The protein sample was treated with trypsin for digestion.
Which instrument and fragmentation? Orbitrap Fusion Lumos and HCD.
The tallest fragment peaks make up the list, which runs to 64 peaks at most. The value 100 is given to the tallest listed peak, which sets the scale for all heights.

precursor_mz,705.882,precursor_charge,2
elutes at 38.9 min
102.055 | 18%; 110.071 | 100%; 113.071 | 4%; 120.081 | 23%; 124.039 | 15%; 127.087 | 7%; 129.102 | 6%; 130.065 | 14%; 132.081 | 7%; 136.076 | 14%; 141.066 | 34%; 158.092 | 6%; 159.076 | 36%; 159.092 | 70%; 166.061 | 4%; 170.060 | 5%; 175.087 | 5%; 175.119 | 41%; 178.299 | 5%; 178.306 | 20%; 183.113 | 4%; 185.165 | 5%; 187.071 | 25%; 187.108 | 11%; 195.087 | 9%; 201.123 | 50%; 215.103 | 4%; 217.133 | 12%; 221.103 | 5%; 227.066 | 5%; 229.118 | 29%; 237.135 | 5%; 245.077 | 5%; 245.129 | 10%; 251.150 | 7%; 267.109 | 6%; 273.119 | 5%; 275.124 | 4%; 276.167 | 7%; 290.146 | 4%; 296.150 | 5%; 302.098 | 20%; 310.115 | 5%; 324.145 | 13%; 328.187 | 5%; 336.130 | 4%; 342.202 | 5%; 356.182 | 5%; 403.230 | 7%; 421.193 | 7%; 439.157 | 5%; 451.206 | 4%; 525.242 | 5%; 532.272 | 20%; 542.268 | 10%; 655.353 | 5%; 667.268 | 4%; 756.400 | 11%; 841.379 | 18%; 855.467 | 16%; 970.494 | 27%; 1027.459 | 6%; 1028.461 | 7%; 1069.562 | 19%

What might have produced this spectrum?
DLLVDVTIHETR
Match confidence: secure, 99%

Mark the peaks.
immonium E 102.06
immonium H 110.07
y1-NH3 158.09
y1 175.12
a2 201.12
b2 229.12
y2 276.17
int LVD 328.19
b3 342.20
y4-NH3 525.24
y4 542.27
y7 855.47
y8 970.49
y9 1069.56

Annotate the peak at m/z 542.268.
You are looking at y4 at m/z 542.268, which corresponds to the last 4 residues (HETR), charge 1+.

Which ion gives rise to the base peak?
Assignment for m/z 110.071: immonium H, i.e. the immonium ion of histidine.

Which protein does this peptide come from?
Inter-alpha-trypsin inhibitor heavy chain H3 (O3P69_003721, A0AAW0UCZ1), residues 196 to 207.

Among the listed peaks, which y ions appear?
y1, y2, y4, y7, y8 and y9.